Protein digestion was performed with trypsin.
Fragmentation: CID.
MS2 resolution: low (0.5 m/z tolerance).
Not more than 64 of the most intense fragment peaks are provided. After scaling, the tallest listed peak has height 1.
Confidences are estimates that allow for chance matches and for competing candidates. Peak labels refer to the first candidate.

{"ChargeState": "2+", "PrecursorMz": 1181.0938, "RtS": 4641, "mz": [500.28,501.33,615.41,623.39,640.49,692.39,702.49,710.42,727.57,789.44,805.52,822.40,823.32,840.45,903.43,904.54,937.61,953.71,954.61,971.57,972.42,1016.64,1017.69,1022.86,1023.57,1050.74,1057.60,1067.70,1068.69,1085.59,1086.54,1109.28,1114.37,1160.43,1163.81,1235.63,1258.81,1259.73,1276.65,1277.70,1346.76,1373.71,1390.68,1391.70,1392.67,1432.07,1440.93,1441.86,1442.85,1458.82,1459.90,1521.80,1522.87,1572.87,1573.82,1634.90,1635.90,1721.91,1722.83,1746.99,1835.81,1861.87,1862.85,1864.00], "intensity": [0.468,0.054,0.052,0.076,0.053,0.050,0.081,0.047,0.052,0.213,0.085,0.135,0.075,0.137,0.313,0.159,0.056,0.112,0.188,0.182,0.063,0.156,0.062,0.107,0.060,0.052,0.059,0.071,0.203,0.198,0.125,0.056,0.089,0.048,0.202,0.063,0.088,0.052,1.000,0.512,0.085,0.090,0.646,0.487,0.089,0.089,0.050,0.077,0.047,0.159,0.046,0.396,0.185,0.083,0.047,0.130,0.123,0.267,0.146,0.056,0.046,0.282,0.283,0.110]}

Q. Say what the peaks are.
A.
500.28 → y4
501.33 → y4 isotope
615.41 → y5
623.39 → b6-17
640.49 → b6
702.49 → y6
710.42 → b7-17
727.57 → b7
789.44 → y7
822.40 → b8-18
823.32 → b8-18 isotope
840.45 → b8
903.43 → y8
904.54 → y8 isotope
954.61 → b9-17
971.57 → b9
972.42 → b9 isotope
1016.64 → y9
1017.69 → y9 isotope
1057.60 → a10
1067.70 → b10-18
1085.59 → b10
1086.54 → b10 isotope
1276.65 → y11
1277.70 → y11 isotope
1373.71 → y12-17
1390.68 → y12
1391.70 → y12 isotope
1440.93 → b13-18
1441.86 → b13-17
1442.85 → b13-17 isotope
1458.82 → b13
1459.90 → b13 isotope
1521.80 → y13
1522.87 → y13 isotope
1572.87 → b14
1573.82 → b14 isotope
1634.90 → y14
1635.90 → y14 isotope
1721.91 → y15
1722.83 → y15 isotope
1746.99 → b16
1861.87 → b17
1862.85 → b17 isotope

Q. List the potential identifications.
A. GEILNLSLMNPYLNSSDPEVR
Assignment confidence: 0.99

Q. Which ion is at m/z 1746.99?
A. m/z: 1746.99 | Ion: b16 | Description: the first 16 residues (GEILNLSLMNPYLNSS), charge 1+

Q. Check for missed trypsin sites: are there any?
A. None present.

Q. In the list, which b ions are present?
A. b6, b7, b8, b9, b10, b13, b14, b16 and b17.